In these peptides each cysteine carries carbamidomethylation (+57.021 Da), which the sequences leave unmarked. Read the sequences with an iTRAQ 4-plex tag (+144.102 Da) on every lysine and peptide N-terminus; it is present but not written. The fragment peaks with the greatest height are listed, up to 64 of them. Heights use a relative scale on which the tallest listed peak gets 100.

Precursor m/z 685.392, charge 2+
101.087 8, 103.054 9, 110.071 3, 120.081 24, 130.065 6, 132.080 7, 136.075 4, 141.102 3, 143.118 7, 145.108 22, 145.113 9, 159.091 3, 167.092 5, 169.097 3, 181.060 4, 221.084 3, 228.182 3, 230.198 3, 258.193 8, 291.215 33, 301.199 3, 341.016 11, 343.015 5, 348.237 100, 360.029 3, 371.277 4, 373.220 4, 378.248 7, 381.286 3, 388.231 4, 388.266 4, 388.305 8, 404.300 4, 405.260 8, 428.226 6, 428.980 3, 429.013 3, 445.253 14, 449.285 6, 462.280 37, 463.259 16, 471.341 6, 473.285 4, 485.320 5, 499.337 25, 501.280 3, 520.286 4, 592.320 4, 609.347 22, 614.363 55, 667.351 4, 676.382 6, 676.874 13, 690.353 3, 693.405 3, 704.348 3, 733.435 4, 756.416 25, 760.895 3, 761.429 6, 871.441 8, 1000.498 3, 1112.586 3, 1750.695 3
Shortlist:
1. LLQDFFNGK	almost certain, 99%
Modified residues: only the fixed ones; Monoisotopic mass: 1368.7645 Da; Explained intensity: 66%; Backbone bonds with an ion: 8 of 8; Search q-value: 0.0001; Order not shown by the fragments: none
Ion assignments:
101.087 8 (none), 103.054 9 (none), 110.071 3 (none), 120.081 24 (imm. F), 130.065 6 (none), 132.080 7 (none), 136.075 4 (none), 141.102 3 (none), 143.118 7 (none), 145.108 22 (tag ion), 145.113 9 (none), 159.091 3 (none), 167.092 5 (none), 169.097 3 (none), 181.060 4 (none), 221.084 3 (none), 228.182 3 (none), 230.198 3 (a1), 258.193 8 (b1), 291.215 33 (y1), 301.199 3 (none), 341.016 11 (none), 343.015 5 (none), 348.237 100 (y2), 360.029 3 (none), 371.277 4 (b2), 373.220 4 (none), 378.248 7 (none), 381.286 3 (none), 388.231 4 (none), 388.266 4 (none), 388.305 8 (none), 404.300 4 (none), 405.260 8 (none), 428.226 6 (none), 428.980 3 (none), 429.013 3 (none), 445.253 14 (y3-17), 449.285 6 (none), 462.280 37 (y3), 463.259 16 (none), 471.341 6 (a3), 473.285 4 (none), 485.320 5 (none), 499.337 25 (b3), 501.280 3 (none), 520.286 4 (none), 592.320 4 (y4-17), 609.347 22 (y4), 614.363 55 (b4), 667.351 4 (none), 676.382 6 (p-18^2+), 676.874 13 (p-17^2+), 690.353 3 (none), 693.405 3 (none), 704.348 3 (none), 733.435 4 (a5), 756.416 25 (y5), 760.895 3 (none), 761.429 6 (b5), 871.441 8 (y6), 1000.498 3 (none), 1112.586 3 (y8), 1750.695 3 (none)

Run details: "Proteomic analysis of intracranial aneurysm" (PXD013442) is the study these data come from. Sample origin: Homo sapiens. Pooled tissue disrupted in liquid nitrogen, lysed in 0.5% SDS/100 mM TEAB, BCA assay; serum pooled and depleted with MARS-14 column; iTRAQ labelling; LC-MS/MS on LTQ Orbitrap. Recorded for this sample: material: brain vessel tissue; groups in itraq mix: control and three intracranial aneurysm subgroups (pooled). Digest: trypsin. Instrument used: LTQ Orbitrap. Fragmentation used: HCD.